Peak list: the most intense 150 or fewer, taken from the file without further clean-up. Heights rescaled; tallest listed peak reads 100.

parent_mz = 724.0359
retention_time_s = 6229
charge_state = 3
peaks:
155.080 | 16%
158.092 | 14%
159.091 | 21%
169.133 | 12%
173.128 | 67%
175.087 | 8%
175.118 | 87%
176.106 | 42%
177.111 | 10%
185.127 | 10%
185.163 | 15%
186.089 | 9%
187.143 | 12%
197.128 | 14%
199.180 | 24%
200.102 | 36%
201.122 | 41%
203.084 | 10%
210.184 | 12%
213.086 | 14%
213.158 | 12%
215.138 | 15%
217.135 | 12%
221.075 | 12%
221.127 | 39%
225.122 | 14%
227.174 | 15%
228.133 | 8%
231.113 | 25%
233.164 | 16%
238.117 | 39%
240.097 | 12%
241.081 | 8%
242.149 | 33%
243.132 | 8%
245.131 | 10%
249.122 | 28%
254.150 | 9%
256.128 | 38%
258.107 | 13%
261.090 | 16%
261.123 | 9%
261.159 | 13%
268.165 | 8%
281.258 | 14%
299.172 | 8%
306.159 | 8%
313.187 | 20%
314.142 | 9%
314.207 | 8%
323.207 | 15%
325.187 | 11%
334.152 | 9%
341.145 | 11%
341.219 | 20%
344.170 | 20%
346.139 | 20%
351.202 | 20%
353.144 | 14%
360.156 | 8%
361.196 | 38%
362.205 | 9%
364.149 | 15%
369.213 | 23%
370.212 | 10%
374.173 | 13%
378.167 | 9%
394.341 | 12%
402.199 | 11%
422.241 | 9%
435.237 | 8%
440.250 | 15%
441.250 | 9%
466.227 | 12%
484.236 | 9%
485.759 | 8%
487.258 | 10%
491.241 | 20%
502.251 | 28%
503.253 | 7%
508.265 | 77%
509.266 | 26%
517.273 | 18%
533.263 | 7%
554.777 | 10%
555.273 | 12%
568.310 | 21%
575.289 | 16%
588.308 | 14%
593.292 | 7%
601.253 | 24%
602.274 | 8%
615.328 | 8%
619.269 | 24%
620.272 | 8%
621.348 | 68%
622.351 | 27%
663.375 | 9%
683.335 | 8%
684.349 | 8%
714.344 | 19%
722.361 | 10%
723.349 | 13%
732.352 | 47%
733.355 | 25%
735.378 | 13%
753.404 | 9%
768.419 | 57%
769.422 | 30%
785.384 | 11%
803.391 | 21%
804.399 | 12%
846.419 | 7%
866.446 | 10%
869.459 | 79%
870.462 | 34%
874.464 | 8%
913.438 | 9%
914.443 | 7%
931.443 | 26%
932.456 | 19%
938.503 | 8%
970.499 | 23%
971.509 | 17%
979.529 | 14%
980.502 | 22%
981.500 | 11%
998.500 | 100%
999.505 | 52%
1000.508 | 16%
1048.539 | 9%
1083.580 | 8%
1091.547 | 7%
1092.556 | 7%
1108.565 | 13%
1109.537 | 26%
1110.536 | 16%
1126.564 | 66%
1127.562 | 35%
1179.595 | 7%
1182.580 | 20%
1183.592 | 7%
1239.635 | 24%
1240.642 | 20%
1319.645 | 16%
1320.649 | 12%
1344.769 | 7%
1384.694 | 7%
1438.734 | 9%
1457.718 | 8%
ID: FTDPGTIAQLQETFIFWR (99%)
Mods: none
Molecular formula: C103H148N24O28
Backbone bonds with an ion: 14 of 17
Protein: Putative monohem cytochrome c (NITMOv2_3641, A0A0K2GGE8)
Cleavage: one end was not made by the enzyme
Order taken from the database: F1-T2, P4-T6
Peaks accounted for: y1 175.12, y2 361.20, y3 508.27, y4 621.35, y5 768.42, y6 869.46, y6²⁺ 435.24, y7 998.50, y8 1126.56, y9 1239.64, y10²⁺ 684.35, y11 1438.73, b2 249.12, b3 364.15, b6 619.27, b7 732.35, b8 803.39, b9 931.44, y1-NH3 158.09, y2-NH3 344.17, y3-NH3 491.24, y7-H2O 980.50, y8-H2O 1108.57, y8-NH3 1109.54, y8-H2O²⁺ 554.78, y8-NH3²⁺ 555.27, b2-H2O 231.11, b3-H2O 346.14, b6-H2O 601.25, b7-H2O 714.34, b8-H2O 785.38, b9-H2O 913.44, a2 221.13, int. PG 155.08, int. IA 185.13, int. TI-CO 187.14, int. TI-H2O 197.13, int. AQ 200.10, int. DP 213.09, int. TI 215.14, int. FI-CO 233.16, int. PGT-H2O 238.12, int. QE-H2O 240.10, int. QL 242.15, int. PGT 256.13, int. QE 258.11, int. FI 261.16, int. FW-CO 306.16, int. IAQ 313.19, int. FW 334.15, int. ETF-H2O 360.16, int. TFI 362.21, int. PGTI 369.21, int. ETF 378.17, int. PGTIA 440.25, int. PGTIAQ 568.31, immonium W 159.09, int. PGTIA 13C 441.25, y3 13C 509.27, b6 13C 620.27, y4 13C 622.35, b7 13C 733.36, y5 13C 769.42, b8 13C 804.40, y6 13C 870.46, b9-H2O 13C 914.44, y7-H2O 13C 981.50, y7 13C 999.51, y7 13C2 1000.51, y8-NH3 13C 1110.54, y8 13C 1127.56, y9 13C 1240.64

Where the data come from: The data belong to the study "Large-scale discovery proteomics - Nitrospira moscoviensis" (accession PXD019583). The sample analysed here came from Nitrospira moscoviensis. The sample: run type: fraction series; strain: M-1; genome: NZ_CP011801.1; material: cells; medium: NOB mineral salts medium with nitrite; setting: membrane bioreactor, steady state; extract: soluble protein fraction, high pH reversed-phase fractionated; fraction: high pH fraction 8. Proteins were digested with trypsin. Data acquired on Q Exactive.